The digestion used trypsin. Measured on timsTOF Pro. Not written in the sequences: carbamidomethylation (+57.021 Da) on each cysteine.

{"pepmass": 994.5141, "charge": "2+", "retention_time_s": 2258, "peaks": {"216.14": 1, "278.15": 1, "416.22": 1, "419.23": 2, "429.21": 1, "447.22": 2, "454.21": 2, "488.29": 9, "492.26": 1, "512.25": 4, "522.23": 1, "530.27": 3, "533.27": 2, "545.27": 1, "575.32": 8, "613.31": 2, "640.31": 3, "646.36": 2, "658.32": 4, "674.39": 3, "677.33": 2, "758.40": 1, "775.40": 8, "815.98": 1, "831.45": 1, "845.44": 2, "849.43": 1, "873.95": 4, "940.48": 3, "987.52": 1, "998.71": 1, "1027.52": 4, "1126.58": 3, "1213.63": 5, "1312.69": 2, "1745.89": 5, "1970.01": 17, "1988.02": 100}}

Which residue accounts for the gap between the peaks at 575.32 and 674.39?
The two peaks differ by 99.07; this matches valine (V), residue mass 99.07.

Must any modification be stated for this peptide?
None to report.

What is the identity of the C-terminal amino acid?
K = lysine.

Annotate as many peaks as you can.
y2: 278.15
internal-TQVS: 416.22
a4: 419.23
b4-H2O: 429.21
b4: 447.22
y4: 488.29
b5-H2O: 530.27
y5: 575.32
b6-H2O: 658.32
y6: 674.39
b7: 775.40
y8: 940.48
y9: 1027.52
y10: 1126.58
y11: 1213.63
y12: 1312.69
y16: 1745.89
p: 1988.02

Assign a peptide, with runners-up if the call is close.
EIGFTQVSVSHEVSPLMK - very strong, 99%

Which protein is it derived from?
N-methylhydantoinase HyuB (CCNA_02454, A0A0H3C9T9), residues 178 to 195.

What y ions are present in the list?
y2, y4, y5, y6, y8, y9, y10, y11, y12 and y16.